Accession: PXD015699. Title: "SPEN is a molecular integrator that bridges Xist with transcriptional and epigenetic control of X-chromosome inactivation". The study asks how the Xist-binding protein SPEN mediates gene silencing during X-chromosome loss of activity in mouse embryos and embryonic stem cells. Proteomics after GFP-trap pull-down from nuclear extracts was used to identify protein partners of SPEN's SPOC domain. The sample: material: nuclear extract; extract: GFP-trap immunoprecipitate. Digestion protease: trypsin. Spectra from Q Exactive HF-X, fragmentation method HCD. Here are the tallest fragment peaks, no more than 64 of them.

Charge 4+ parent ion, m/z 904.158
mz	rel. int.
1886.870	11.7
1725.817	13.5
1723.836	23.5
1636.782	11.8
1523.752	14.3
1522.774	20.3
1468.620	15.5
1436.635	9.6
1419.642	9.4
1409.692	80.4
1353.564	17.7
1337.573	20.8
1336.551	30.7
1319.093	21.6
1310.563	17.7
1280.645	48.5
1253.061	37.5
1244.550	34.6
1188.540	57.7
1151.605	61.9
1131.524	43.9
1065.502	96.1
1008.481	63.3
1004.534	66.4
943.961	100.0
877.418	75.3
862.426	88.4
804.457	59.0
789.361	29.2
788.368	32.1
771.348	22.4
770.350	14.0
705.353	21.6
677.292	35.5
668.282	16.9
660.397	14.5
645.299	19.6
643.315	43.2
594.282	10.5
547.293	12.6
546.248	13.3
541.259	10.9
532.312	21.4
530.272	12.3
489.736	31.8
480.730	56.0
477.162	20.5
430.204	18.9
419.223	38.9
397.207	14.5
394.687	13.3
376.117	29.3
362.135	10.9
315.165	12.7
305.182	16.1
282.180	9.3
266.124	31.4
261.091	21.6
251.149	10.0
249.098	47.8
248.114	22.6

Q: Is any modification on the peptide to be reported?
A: No, there is none to report.

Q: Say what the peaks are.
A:
mz,ion
305.182,y3
419.223,y4
532.312,y5
660.397,y6
804.457,y8
1004.534,y10
1151.605,y11
1280.645,y12
1409.692,y13
705.353,y13²⁺
1522.774,y14
1723.836,y16
862.426,y16²⁺
943.961,y17²⁺
1008.481,y18²⁺
1065.502,y19²⁺
1188.540,y21²⁺
1253.061,y22²⁺
266.124,b2
547.293,b5
877.418,b9
489.736,b10²⁺
1353.564,b13
677.292,b13²⁺
1244.550,y22-NH3²⁺
248.114,b2-H2O
249.098,b2-NH3
530.272,b5-NH3
645.299,b6-NH3
788.368,b8-H2O
789.361,b8-NH3
394.687,b8-H2O²⁺
430.204,b9-H2O²⁺
480.730,b10-H2O²⁺
546.248,b11-H2O²⁺
1336.551,b13-NH3
668.282,b13-H2O²⁺
1468.620,b27-H2O²⁺
261.091,int(ME)
282.180,int(PLA)
315.165,int(SNI)
362.135,int(TME)
376.117,int(MED)
397.207,int(PLAD)
477.162,int(TMED)
541.259,int(PLADGS)

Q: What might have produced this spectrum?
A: QHPLADGSATMEDMNEYSNIEEFAEGSKINASK, probability 99%

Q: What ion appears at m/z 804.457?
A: m/z 804.457 is assigned as y8, that is, the last 8 residues (GSKINASK), charge 1+.

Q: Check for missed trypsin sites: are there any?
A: The chain stayed uncut after K28, which makes 1.

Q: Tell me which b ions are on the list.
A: b2, b5, b9, b10 and b13.